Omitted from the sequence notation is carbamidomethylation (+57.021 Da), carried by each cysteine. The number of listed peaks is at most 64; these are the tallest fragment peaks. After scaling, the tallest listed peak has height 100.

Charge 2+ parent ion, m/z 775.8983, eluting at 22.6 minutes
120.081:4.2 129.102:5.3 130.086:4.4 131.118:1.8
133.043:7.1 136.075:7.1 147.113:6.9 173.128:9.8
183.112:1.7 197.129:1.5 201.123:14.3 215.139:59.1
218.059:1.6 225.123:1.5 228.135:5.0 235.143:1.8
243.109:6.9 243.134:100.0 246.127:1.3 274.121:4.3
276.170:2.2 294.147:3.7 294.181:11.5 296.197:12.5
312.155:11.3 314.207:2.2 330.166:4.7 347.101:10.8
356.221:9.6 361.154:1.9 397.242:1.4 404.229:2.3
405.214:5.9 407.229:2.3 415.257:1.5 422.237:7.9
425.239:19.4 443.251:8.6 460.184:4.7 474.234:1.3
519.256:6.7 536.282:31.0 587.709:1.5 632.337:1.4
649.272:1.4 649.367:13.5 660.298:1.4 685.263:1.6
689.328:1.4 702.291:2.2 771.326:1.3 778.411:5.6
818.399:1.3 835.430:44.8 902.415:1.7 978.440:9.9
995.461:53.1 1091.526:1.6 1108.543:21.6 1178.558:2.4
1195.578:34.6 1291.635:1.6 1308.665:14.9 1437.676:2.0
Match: IELSLCGEINQFK
How sure: 60%
Alternative assignments: IEISLCGEINQFK [35%]
Observed mass: 1549.782 Da
Marked peaks under the best match:
  120.08 imm(F)
  129.10 y1-H2O
  130.09 y1-NH3
  133.04 imm(C(cam))
  147.11 y1
  173.13 int(LS-CO)
  183.11 int(LS-H2O)
  201.12 int(LS)
  215.14 a2
  218.06 int(CG)
  225.12 b2-H2O
  228.14 int(IN)
  243.11 int(NQ)
  243.13 b2
  246.13 int(LC-CO)
  274.12 int(LC)
  276.17 y2-H2O
  294.18 y2
  296.20 int(LSL-H2O)
  312.16 int(ELS-H2O)
  314.21 int(LSL)
  330.17 int(ELS)
  347.10 int(CGE)
  356.22 b3
  361.15 int(SLC)
  404.23 y3-H2O
  405.21 y3-NH3
  415.26 a4
  422.24 y3
  425.24 b4-H2O
  443.25 b4
  460.18 int(LCGE)
  519.26 y4-NH3
  536.28 y4
  632.34 y5-NH3
  649.37 y5
  778.41 y6
  818.40 y7-NH3
  835.43 y7
  978.44 y8-NH3
  995.46 y8
  1091.53 y9-NH3
  1108.54 y9
  1178.56 y10-NH3
  1195.58 y10
  1291.64 y11-NH3
  1308.67 y11

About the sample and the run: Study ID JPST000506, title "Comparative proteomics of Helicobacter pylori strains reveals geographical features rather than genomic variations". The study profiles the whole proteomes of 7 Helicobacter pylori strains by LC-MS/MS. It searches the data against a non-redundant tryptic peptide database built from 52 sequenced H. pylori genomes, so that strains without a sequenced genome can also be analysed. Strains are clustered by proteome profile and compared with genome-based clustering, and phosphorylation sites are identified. enzyme=trypsin.